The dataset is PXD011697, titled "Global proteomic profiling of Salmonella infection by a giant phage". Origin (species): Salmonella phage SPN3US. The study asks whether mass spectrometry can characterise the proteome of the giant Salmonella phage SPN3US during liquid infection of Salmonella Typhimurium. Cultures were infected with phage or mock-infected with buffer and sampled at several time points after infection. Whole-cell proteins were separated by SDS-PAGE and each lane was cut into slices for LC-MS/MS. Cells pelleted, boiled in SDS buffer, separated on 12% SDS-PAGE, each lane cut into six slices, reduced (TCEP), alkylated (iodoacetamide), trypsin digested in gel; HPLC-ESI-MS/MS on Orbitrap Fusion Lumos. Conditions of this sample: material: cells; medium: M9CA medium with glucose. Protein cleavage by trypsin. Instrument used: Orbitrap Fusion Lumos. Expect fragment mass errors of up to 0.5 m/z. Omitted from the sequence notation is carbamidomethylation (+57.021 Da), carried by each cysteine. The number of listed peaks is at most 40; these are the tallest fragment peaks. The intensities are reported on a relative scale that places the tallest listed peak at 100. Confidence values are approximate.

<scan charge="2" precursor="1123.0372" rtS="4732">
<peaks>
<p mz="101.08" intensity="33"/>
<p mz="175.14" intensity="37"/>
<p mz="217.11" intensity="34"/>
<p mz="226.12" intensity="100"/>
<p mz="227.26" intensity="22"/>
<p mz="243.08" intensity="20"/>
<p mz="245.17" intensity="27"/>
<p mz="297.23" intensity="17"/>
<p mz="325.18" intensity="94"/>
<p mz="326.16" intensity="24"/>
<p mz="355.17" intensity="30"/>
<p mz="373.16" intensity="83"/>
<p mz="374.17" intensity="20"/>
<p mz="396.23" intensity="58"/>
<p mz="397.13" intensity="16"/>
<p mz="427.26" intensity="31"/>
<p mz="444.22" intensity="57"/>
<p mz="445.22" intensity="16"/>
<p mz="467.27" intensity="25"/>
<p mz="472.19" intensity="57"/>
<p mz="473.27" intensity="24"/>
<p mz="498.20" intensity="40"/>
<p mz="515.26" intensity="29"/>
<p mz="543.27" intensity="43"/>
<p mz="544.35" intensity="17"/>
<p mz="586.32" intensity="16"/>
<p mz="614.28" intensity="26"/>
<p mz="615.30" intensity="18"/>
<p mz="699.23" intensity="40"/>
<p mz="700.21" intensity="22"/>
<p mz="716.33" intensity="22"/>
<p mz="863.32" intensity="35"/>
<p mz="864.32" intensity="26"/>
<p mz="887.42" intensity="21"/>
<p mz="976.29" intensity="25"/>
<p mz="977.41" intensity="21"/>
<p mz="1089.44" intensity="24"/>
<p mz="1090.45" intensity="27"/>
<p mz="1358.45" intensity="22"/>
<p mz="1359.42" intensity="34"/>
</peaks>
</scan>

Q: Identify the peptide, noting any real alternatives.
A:
- FPQVAATGDGPDIIFW[Dioxidation]AHDR (90%)

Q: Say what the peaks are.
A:
  175.14 y(1)
  217.11 a(2)
  245.17 b(2)
  355.17 b(3)-H2O
  373.16 b(3)
  374.17 b(3) M+1
  427.26 y(3)
  444.22 a(4)
  472.19 b(4)
  473.27 b(4) M+1
  498.20 y(4)
  515.26 a(5)
  543.27 b(5)
  544.35 b(5) M+1
  586.32 a(6)
  614.28 b(6)
  699.23 y(5)-NH3
  700.21 y(5)-NH3 M+1
  716.33 y(5)
  863.32 y(6)
  887.42 b(9)
  976.29 y(7)
  1089.44 y(8)